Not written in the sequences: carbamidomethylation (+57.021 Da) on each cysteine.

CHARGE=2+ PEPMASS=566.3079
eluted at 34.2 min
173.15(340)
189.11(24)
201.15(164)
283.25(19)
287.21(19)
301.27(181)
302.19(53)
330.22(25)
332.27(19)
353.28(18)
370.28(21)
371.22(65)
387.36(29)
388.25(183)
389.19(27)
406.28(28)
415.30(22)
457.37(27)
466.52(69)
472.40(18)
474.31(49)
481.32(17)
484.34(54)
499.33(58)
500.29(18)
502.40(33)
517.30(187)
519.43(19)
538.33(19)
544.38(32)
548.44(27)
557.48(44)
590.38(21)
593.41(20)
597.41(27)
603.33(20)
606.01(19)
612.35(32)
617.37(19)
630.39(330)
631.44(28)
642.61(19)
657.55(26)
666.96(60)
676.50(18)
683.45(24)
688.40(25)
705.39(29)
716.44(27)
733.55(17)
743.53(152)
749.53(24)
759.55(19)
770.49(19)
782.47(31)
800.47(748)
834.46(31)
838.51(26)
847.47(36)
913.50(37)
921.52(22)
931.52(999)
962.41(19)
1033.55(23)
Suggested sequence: SIMGLIESPGK (confidence 99%)
PTMs: none
Molecular formula: C49H86N12O16S
Share of listed intensity explained: 77%
Bonds covered: 7 of 10
Observed mass: 1130.601 Da
Fragment annotation: a(2) at 173.15, b(2) at 201.15, y(3) at 301.27, y(4)-H2O at 370.28, y(4) at 388.25, b(4) at 389.19, a(5) at 474.31, b(5)-H2O at 484.34, y(5)-H2O at 499.33, b(5) at 502.40, y(5) at 517.30, prec-H2O(2+) at 557.48, b(6)-H2O at 597.41, y(6)-H2O at 612.35, y(6) at 630.39, y(6) iso1 at 631.44, a(7) at 716.44, y(7) at 743.53, y(8)-H2O at 782.47, y(8) at 800.47, y(9)-H2O at 913.50, y(9) at 931.52

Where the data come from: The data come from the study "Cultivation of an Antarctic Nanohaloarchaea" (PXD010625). Sample conditions: run type: fraction series; organism: Candidatus Nanohaloarchaeum antarcticus with Halorubrum lacusprofundi (enrichment co-culture); material: cells (whole cell protein extract); extract: SDS-PAGE gel slice, in-gel trypsin digest; fraction: gel slice below 52 kDa. Digestion: trypsin. The instrument was Orbitrap Fusion Lumos. The fragment scans are low resolution (about ±0.5 m/z).